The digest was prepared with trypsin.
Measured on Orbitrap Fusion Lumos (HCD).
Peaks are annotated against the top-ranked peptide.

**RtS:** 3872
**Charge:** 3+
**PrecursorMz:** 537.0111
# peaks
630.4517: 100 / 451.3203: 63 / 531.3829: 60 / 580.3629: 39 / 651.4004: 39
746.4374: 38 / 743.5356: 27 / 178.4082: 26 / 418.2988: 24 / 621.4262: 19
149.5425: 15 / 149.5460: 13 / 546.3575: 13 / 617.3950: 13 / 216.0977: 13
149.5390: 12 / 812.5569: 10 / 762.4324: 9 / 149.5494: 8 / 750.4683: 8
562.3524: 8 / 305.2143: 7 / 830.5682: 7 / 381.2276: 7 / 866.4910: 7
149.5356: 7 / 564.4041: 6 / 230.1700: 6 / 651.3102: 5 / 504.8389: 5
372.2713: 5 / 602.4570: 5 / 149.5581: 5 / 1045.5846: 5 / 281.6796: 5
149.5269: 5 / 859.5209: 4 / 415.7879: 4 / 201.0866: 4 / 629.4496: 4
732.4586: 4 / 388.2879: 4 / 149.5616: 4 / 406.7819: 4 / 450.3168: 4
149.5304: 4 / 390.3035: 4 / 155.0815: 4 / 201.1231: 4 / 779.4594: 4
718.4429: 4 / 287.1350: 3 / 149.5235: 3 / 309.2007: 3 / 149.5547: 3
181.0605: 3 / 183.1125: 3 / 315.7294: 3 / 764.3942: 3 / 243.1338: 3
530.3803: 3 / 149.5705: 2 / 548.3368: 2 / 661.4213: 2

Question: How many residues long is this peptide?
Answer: Its length is 9 residues.

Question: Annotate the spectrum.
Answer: 451.3203 = y1; 580.3629 = y2; 651.4004 = y3; 779.4594 = y4; 866.4910 = y5; 418.2988 = b1; 531.3829 = b2; 630.4517 = b3; 743.5356 = b4; 830.5682 = b5; 562.3524 = y2-H2O; 281.6796 = y2-H2O 2+; 762.4324 = y4-NH3; 381.2276 = y4-H2O 2+; 812.5569 = b5-H2O; 390.3035 = a1; 602.4570 = a3; 183.1125 = internal-LS-H2O; 201.0866 = internal-AE; 201.1231 = internal-LS; 216.0977 = internal-SQ; 287.1350 = internal-SQA; 305.2143 = intact tag

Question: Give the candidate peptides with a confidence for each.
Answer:
- (+304.21)-LLVLSQAEK(+304.21): confident

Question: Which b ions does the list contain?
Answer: b1, b2, b3, b4 and b5.

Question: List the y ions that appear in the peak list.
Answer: y1, y2, y3, y4 and y5.

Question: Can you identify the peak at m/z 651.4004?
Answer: That peak, m/z 651.4004, is y3: the last 3 residues (AEK), charge 1+.

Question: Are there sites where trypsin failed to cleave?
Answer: Zero.